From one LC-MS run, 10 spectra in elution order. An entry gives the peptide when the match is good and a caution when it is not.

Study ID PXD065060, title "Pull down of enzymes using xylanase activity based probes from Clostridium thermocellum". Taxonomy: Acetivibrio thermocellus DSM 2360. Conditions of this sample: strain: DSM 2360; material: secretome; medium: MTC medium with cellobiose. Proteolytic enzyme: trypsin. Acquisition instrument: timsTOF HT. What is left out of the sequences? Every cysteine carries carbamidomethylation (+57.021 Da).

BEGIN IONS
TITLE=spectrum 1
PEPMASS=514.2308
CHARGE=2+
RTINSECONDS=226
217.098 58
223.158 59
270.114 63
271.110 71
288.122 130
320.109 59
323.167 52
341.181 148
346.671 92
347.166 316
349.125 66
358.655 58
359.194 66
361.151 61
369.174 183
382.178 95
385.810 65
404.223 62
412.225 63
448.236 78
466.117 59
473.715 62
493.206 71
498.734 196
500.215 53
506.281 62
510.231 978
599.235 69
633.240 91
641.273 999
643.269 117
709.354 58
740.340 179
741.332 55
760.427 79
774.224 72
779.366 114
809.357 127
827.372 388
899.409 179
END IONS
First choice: EASVMYGDR (prob. 99%)
Bond coverage: 5 of 8 | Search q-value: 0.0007 | Order not fixed by the main ion series: E1-A2, G7-R9
Annotated peaks:
b(3): 288.122
y(3): 347.166
b(4)-H2O: 369.174
y(4)-NH3: 493.206
b(5)-H2O: 500.215
y(4): 510.231
y(5): 641.273
y(6): 740.340
y(7)-H2O: 809.357
y(7): 827.372

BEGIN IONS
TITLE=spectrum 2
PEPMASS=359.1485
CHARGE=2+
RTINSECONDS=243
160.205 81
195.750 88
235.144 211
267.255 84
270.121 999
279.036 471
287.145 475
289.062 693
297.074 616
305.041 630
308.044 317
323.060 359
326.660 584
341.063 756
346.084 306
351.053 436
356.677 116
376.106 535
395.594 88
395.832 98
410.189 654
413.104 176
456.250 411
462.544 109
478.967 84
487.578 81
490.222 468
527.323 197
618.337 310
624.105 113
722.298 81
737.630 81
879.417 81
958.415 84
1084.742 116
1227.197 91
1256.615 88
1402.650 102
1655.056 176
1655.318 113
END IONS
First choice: unknown

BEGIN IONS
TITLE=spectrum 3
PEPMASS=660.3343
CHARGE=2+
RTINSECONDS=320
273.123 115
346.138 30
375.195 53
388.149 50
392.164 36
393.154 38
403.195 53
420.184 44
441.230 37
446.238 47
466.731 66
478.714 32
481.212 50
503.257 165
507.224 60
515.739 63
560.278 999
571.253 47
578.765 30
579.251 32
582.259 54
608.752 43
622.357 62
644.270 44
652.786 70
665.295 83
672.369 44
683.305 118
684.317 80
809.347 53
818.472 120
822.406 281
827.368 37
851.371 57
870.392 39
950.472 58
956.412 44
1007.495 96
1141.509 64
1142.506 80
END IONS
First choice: SANDNPVAYQLK (prob. 90%)
Bond coverage: 4 of 11 | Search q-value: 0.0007 | Order not fixed by the main ion series: S1-N3, P6-V7, A8-K12
Annotated peaks:
b(3): 273.123
b(4): 388.149
y(5): 622.357
y(7): 818.472

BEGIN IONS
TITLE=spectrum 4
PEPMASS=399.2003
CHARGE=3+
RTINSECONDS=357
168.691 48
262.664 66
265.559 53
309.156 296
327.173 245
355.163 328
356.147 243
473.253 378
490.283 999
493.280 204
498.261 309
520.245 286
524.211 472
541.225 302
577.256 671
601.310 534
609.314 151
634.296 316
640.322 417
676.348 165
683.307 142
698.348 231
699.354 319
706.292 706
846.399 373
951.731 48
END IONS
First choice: KEDFGEAMLR (prob. 75%)
Annotated peaks:
b(3)-H2O: 355.163
b(3)-NH3: 356.147
y(4)-NH3: 473.253
y(4): 490.283
b(4): 520.245
b(5): 577.256
y(5)-H2O: 601.310
y(6): 676.348
b(6): 706.292

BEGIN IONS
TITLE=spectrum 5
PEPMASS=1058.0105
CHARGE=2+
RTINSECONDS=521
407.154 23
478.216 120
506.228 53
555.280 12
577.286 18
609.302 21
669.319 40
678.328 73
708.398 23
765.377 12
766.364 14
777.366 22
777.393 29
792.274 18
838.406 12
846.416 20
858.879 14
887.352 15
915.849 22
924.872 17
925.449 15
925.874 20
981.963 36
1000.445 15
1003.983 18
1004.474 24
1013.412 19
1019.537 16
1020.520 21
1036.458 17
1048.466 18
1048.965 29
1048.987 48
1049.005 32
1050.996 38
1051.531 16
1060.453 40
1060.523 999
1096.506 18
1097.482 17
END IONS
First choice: SSYSVEDNTIELVTVSEDK (prob. 90%)
Bond coverage: 5 of 18 | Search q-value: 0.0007 | Order not fixed by the main ion series: S1-I10, E11-L12, S16-K19
Annotated peaks:
b(4)-H2O: 407.154
y(4): 478.216
b(5)-H2O: 506.228
y(5): 577.286
y(6): 678.328
y(7): 777.393
y(9): 1019.537
precursor-H2O^2+: 1049.005

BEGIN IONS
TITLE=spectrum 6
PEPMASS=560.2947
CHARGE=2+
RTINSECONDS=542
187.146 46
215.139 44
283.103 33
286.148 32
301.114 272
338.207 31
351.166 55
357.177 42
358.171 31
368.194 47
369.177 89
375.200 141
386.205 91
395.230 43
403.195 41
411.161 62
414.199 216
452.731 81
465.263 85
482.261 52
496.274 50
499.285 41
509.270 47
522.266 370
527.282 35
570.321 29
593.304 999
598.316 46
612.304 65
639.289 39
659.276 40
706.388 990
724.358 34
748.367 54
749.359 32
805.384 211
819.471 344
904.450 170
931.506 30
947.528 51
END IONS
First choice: GDQLLAFAER (prob. 99%)
Bond coverage: 6 of 9 | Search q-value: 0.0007 | Order not fixed by the main ion series: G1-D2, A8-R10
Annotated peaks:
b(3)-H2O: 283.103
y(2)-H2O: 286.148
b(3): 301.114
DQL internal: 357.177
y(3)-NH3: 358.171
y(3): 375.200
a(4): 386.205
b(4): 414.199
y(8)-H2O^2+: 465.263
a(5): 499.285
b(5)-H2O: 509.270
y(4): 522.266
b(5): 527.282
a(6): 570.321
y(5): 593.304
b(6): 598.316
y(6): 706.388
y(7): 819.471
y(8): 947.528

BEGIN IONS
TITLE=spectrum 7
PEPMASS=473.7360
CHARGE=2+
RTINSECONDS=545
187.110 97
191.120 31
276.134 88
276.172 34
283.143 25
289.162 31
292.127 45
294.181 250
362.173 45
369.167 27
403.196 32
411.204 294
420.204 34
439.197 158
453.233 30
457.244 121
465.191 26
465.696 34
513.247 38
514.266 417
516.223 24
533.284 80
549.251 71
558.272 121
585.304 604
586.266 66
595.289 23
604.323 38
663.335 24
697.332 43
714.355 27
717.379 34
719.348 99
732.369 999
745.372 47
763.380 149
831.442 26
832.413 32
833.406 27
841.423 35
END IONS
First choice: DVFAGYFK (prob. 99%)
Bond coverage: 6 of 7 | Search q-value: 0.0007 | Order not fixed by the main ion series: F7-K8
Annotated peaks:
a(2): 187.110
FAG internal: 276.134
y(2)-H2O: 276.172
AGY internal: 292.127
y(2): 294.181
b(3): 362.173
FAGY internal: 439.197
y(3): 457.244
y(4): 514.266
y(5): 585.304
y(6): 732.369
y(7): 831.442

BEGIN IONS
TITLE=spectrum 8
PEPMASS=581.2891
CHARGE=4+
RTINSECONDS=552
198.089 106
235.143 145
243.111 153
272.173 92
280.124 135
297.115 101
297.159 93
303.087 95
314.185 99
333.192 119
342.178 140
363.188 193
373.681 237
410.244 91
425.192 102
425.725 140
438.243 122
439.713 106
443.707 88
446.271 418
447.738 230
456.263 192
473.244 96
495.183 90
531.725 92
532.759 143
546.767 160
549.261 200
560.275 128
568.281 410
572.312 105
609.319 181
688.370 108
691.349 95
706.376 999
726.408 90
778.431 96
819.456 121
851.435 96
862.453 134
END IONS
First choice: unassigned

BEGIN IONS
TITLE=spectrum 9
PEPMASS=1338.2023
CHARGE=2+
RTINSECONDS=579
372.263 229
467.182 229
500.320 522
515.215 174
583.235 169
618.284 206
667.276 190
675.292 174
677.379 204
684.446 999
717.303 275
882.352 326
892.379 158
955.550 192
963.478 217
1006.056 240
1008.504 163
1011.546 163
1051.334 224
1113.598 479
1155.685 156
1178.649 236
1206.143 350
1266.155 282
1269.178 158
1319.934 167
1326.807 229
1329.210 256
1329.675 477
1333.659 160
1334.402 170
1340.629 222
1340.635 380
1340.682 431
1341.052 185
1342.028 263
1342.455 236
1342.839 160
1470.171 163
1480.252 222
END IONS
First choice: YTGQTDTDVSGQVAVLEQVIAQKPK (prob. 90%)
Bond coverage: 6 of 24 | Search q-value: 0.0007 | Order not fixed by the main ion series: Y1-T2, G3-Q4, T5-D8, V9-V19, I20-A21, K23-K25
Annotated peaks:
y(3): 372.263
y(4): 500.320
y(6): 684.446
b(8): 882.352
y(21)^2+: 1113.598
y(23)^2+: 1206.143
precursor-H2O^2+: 1329.210
precursor-NH3^2+: 1329.675

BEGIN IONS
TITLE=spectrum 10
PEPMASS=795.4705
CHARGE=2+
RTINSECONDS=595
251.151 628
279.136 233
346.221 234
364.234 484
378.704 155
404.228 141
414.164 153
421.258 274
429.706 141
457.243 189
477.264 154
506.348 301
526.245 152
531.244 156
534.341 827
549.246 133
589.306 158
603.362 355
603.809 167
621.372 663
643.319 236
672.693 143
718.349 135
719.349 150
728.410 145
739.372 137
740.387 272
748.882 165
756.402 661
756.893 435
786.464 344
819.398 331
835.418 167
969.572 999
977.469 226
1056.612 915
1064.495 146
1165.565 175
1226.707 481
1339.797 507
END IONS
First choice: HLLGISPLTGEALLR (prob. 90%)
Bond coverage: 5 of 14 | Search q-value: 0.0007 | Order not fixed by the main ion series: H1-L2, P7-R15
Annotated peaks:
b(2): 251.151
b(3)-H2O: 346.221
b(3): 364.234
b(4): 421.258
a(5): 506.348
b(5): 534.341
b(6)-H2O: 603.362
b(6): 621.372
precursor-H2O^2+: 786.464
y(9): 969.572
y(10): 1056.612
y(12): 1226.707
y(13): 1339.797